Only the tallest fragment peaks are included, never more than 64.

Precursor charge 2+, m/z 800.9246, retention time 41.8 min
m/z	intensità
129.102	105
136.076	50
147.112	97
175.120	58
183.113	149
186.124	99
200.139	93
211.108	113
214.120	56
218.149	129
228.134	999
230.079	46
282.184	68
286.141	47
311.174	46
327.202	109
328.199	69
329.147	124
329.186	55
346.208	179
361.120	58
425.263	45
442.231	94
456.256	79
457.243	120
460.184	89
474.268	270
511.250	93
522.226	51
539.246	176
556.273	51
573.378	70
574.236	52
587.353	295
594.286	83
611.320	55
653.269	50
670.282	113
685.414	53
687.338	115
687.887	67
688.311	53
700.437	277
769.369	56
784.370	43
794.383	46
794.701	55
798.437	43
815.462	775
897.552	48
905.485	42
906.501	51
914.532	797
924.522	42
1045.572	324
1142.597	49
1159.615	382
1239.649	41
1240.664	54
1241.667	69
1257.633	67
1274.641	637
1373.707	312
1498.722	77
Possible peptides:
1. LNVDNMVDLLQQAK - 0.99
Chemical formula: C68H117N19O23S
Precursor error: +3.5 ppm
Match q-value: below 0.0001
Protein: Two component transcriptional regulator, LuxR family (Celly_2004, F0RDR5)
Protein positions: 191-204
Species: Cellulophaga lytica
Measured neutral mass: 1599.835 Da
Annotated peaks:
ion	m/z
y(1)-18	129.102
y(1)	147.112
int(NV-28)	186.124
a(2)	200.139
b(2)-17	211.108
int(NV)	214.120
y(2)	218.149
b(2)	228.134
int(DN)	230.079
b(3)	327.202
y(3)-18	328.199
int(NVD)	329.147
y(3)-17	329.186
y(3)	346.208
int(DNM)	361.120
b(4)	442.231
y(4)-18	456.256
y(4)-17	457.243
int(VDNM)	460.184
y(4)	474.268
b(5)-17	539.246
b(5)	556.273
y(5)	587.353
b(6)-17	670.282
y(6)	700.437
y(7)-17	798.437
y(7)	815.462
y(8)	914.532
y(9)	1045.572
y(10)-17	1142.597
y(10)	1159.615
y(11)	1274.641
y(12)	1373.707

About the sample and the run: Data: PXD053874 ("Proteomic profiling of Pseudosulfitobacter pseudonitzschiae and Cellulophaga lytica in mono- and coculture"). Organisms in this study: Cellulophaga lytica and Pseudosulfitobacter pseudonitzschiae. Sample details: material: cells from agar colonies; medium: RMAR agar (1.2% agar). Peptides were generated by digestion with trypsin. Recorded with HCD fragmentation (instrument: Orbitrap Exploris 480).